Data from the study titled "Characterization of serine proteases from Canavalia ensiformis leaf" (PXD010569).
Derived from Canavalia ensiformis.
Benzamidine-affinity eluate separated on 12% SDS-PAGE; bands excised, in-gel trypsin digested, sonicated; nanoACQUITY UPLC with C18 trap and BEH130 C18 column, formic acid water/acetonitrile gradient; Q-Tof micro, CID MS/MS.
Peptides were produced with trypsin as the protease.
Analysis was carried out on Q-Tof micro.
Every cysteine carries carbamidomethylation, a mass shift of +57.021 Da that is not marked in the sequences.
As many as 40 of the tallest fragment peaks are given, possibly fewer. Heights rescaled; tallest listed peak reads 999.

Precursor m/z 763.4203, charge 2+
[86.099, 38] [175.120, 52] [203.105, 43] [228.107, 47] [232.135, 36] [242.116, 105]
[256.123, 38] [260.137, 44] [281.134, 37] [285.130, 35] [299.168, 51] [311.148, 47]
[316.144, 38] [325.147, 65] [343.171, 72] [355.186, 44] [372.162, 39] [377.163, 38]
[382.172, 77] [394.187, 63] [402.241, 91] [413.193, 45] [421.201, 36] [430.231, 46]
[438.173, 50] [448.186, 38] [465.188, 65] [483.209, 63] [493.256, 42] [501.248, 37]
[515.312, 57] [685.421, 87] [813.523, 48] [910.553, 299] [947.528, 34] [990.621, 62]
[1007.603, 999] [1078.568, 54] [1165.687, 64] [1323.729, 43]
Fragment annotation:
* 175.120 = y1
* 232.135 = y2
* 402.241 = y4
* 515.312 = y5
* 685.421 = y7
* 813.523 = y8
* 910.553 = y9
* 1007.603 = y10
* 1165.687 = y12
* 1323.729 = y14
* 203.105 = b2
* 448.186 = b5
* 242.116 = b3-H2O
* 343.171 = b4-H2O
* 501.248 = b6-H2O
* 299.168 = QGL internal
* 86.099 = imm(L/I)
Best match: TTGTSAPPQGLLGLGR
Certainty: firm, 99%
Molecular formula: C65H112N20O22
Backbone bonds with an ion: 11 of 15
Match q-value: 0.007
Residues the ladder does not order: G3-T4, G10-L11, G13-L14